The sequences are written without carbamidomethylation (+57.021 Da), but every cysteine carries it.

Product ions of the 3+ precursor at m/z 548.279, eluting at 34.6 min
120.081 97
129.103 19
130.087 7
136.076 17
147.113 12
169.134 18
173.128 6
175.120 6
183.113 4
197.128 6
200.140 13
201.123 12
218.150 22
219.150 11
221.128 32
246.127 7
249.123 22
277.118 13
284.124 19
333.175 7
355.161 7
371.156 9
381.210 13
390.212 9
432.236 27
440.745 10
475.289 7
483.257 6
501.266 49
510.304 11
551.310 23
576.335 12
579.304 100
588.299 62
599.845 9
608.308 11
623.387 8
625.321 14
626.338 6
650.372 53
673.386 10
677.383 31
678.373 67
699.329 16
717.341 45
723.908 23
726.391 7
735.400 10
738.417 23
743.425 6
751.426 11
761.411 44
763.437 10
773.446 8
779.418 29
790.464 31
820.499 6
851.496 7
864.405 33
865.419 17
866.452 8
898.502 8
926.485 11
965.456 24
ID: RGFAFVTFESPADAK
Estimated confidence: secure
Modifications: none
Molecular formula: C76H111N19O22
Theoretical neutral mass: 1641.8151 Da
Matched intensity: 71%
Precursor neutral mass: 1641.815 Da
Order taken from the database: R1-A4, P11-A12
Fragment assignments: 579.304 -> b5 | 120.081 -> imm F | 678.373 -> b6 | 588.299 -> y6 | 650.372 -> a6 | 501.266 -> y5 | 717.341 -> y7 | 761.411 -> b7-H2O | 864.405 -> y8 | 221.128 -> internal-TF-CO | 779.418 -> b7 | 432.236 -> b4 | 965.456 -> y9 | 551.310 -> a5 | 218.150 -> y2 | 249.123 -> internal-TF | 284.124 -> internal-PAD | 129.103 -> y1-H2O | 699.329 -> y7-H2O | 200.140 -> y2-H2O | 277.118 -> internal-FE | 381.210 -> b7-H2O++ | 147.113 -> y1 | 201.123 -> y2-NH3 | 751.426 -> a7 | 926.485 -> b8 | 371.156 -> internal-SPAD | 390.212 -> b7++ | 130.087 -> y1-NH3 | 333.175 -> y3 | 355.161 -> internal-PADA | 483.257 -> y5-H2O

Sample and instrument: Taxon: Homo sapiens. Conditions of this sample: run type: fraction series; strain: Hep3B; material: cells; health: hepatocellular carcinoma; method: Q Exactive, data-dependent LC-MS/MS; fraction: fraction 13. The method of fragmentation was HCD.